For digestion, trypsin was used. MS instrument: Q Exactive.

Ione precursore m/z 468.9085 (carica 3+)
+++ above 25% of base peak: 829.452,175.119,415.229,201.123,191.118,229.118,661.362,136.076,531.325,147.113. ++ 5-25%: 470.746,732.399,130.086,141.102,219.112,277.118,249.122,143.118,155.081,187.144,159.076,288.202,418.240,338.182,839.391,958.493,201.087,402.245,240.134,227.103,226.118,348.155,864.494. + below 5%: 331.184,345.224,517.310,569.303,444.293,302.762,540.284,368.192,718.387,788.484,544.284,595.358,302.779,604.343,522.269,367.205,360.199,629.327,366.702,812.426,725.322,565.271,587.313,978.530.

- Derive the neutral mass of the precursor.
  1403.704 Da, calculated as (m/z − 1.00728) × 3.

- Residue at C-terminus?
  Arginine (R).

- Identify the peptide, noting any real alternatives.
  1. VEAFEPAGSVKDR (prob. 99%)

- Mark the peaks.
  y1 at 175.119 | internal AF-CO at 191.118 | internal EA at 201.087 | a2 at 201.123 | internal AF at 219.112 | internal PAG at 226.118 | internal EP at 227.103 | b2 at 229.118 | internal FE-CO at 249.122 | internal FE at 277.118 | y6^2+ at 331.184 | internal EAF at 348.155 | y7^2+ at 366.702 | y8^2+ at 415.229 | y3 at 418.240 | y9-H2O^2+ at 470.746 | y4 at 517.310 | y10-H2O^2+ at 544.284 | y5-NH3 at 587.313 | y5 at 604.343 | y6 at 661.362 | y7 at 732.399 | y8-NH3 at 812.426 | y8 at 829.452 | y9 at 958.493

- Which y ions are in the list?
  y1, y3, y4, y5, y6, y7, y8 and y9.

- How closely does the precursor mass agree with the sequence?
  A theoretical m/z of 468.9088 puts the error at -0.6 ppm.

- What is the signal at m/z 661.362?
  The signal at m/z 661.362 is annotated y6: the last 6 residues (GSVKDR), charge 1+.

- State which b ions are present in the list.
  b2.